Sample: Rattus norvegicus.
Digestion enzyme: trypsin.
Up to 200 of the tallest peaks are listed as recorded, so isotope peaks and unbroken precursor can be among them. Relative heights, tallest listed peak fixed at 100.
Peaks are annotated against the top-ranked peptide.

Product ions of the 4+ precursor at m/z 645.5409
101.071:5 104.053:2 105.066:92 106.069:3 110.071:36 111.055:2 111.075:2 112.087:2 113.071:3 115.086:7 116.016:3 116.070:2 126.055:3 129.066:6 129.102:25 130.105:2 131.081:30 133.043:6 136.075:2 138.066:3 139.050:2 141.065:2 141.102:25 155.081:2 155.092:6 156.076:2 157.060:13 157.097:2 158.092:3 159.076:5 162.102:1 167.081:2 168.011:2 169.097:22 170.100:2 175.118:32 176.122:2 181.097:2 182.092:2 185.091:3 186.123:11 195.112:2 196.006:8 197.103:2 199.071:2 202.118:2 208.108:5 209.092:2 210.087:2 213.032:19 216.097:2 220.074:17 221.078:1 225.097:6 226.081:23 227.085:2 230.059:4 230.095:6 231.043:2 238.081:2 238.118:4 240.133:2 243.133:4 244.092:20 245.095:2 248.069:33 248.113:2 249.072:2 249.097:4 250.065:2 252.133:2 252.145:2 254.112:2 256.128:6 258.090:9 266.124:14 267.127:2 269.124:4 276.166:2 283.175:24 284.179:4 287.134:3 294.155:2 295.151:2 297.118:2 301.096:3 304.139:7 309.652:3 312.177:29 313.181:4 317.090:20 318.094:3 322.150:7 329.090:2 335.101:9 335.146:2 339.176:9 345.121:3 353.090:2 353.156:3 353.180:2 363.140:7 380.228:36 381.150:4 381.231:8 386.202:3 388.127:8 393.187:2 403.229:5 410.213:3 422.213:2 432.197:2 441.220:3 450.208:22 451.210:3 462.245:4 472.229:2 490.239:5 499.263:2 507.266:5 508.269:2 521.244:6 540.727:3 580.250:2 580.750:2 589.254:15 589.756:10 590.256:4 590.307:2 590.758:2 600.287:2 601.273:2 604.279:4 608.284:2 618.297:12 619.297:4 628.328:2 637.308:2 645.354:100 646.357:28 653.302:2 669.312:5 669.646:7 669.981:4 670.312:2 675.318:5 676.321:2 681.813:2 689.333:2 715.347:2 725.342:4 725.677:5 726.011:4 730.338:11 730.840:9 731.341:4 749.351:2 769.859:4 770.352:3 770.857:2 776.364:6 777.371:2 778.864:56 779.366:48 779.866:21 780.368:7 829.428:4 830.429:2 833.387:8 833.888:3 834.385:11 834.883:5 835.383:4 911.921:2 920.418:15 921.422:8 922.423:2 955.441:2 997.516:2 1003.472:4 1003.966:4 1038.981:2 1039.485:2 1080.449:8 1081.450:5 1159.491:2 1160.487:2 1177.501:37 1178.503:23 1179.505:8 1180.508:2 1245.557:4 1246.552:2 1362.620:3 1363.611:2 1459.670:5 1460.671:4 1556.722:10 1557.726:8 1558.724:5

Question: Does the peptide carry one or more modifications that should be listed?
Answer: Yes, this peptide has carbamidomethylation on C2 and carbamidomethylation on C16.

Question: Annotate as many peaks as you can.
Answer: y1 = 175.12 | y2 = 312.18 | y3 = 441.22 | y4 = 604.28 | y5 = 675.32 | y6 = 776.36 | y7 = 833.39 | y8 = 920.42 | y9 = 1080.45 | y9^2+ = 540.73 | y10 = 1177.50 | y10^2+ = 589.25 | y11^2+ = 653.30 | y12 = 1362.62 | y12^2+ = 681.81 | y13 = 1459.67 | y13^2+ = 730.34 | y14 = 1556.72 | y14^2+ = 778.86 | y18^2+ = 1003.47 | y18^3+ = 669.31 | y19^2+ = 1038.98 | y20^3+ = 725.34 | b2 = 248.07 | b3 = 335.10 | y1-NH3 = 158.09 | y2-NH3 = 295.15 | y10-H2O = 1159.49 | y10-H2O^2+ = 580.25 | y14-H2O^2+ = 769.86 | y15-NH3^2+ = 834.39 | b2-H2O = 230.06 | b3-H2O = 317.09 | b4-H2O = 388.13 | a2 = 220.07 | internal-SA-CO = 131.08 | internal-SA-H2O = 141.07 | internal-AP-CO = 141.10 | internal-PG = 155.08 | internal-PS-CO = 157.10 | internal-SA = 159.08 | internal-PS-H2O = 167.08 | internal-AP = 169.10 | internal-PS = 185.09 | internal-GK = 186.12 | internal-PP = 195.11 | internal-SH-CO = 197.10 | internal-SH = 225.10 | internal-PC[+57.0215]-CO = 230.10 | internal-SAP-H2O = 238.12 | internal-APA = 240.13 | internal-PPG = 252.13 | internal-SAP = 256.13 | internal-PC[+57.0215] = 258.09 | internal-HQ = 266.12 | internal-PGK = 283.18 | internal-PSH-H2O = 304.14 | internal-PSH = 322.15 | internal-SHQ-H2O = 335.15 | internal-PC[+57.0215]S = 345.12 | internal-SHQ = 353.16 | internal-PAPS = 353.18 | internal-PPGK = 380.23 | internal-APSH = 393.19 | internal-PSHQ = 450.21 | internal-PAPSH = 490.24 | internal-PAPSHQ = 618.30 | internal-PPGKPC[+57.0215] = 637.31 | Imm-Q = 101.07 | Imm-H = 110.07 | Imm-R-NH3 = 112.09 | Imm-C(cam) = 133.04 | Imm-Y = 136.08 | Imm-H M+1 = 111.08 | internal-AP M+1 = 170.10 | y1 M+1 = 176.12 | a2 M+1 = 221.08 | b2 M+1 = 249.07 | internal-HQ M+1 = 267.13 | internal-PGK M+1 = 284.18 | y2 M+1 = 313.18 | b3-H2O M+1 = 318.09 | internal-PPGK M+1 = 381.23 | internal-PSHQ M+1 = 451.21 | y10-H2O^2+ M+1 = 580.75 | y10^2+ M+1 = 589.76 | y10^2+ M+2 = 590.26 | y10^2+ M+3 = 590.76 | internal-PAPSHQ M+1 = 619.30 | y18^3+ M+1 = 669.65 | y18^3+ M+2 = 669.98 | y18^3+ M+3 = 670.31 | y5 M+1 = 676.32 | y20^3+ M+1 = 725.68 | y20^3+ M+2 = 726.01 | y13^2+ M+1 = 730.84 | y13^2+ M+2 = 731.34 | y6 M+1 = 777.37 | y14^2+ M+1 = 779.37 | y14^2+ M+2 = 779.87 | y14^2+ M+3 = 780.37 | y15-NH3^2+ M+1 = 834.88 | y15-NH3^2+ M+2 = 835.38 | y8 M+1 = 921.42 | y8 M+2 = 922.42 | y18^2+ M+1 = 1003.97 | y19^2+ M+1 = 1039.49 | y9 M+1 = 1081.45 | y10-H2O M+1 = 1160.49 | y10 M+1 = 1178.50 | y10 M+2 = 1179.51 | y10 M+3 = 1180.51 | y12 M+1 = 1363.61 | y13 M+1 = 1460.67 | y14 M+1 = 1557.73 | y14 M+2 = 1558.72

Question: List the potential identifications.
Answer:
- SC[+57.0215]SAPAPSHQPPGKPC[+57.0215]SGTAYEHR (99%)

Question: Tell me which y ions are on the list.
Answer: y1, y2, y3, y4, y5, y6, y7, y8, y9, y10, y11, y12, y13, y14, y18, y19 and y20.

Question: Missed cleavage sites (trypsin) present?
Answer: Zero missed sites.

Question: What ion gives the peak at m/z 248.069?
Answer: mz=248.069; ion=b2; description=the first 2 residues (SC), charge 1+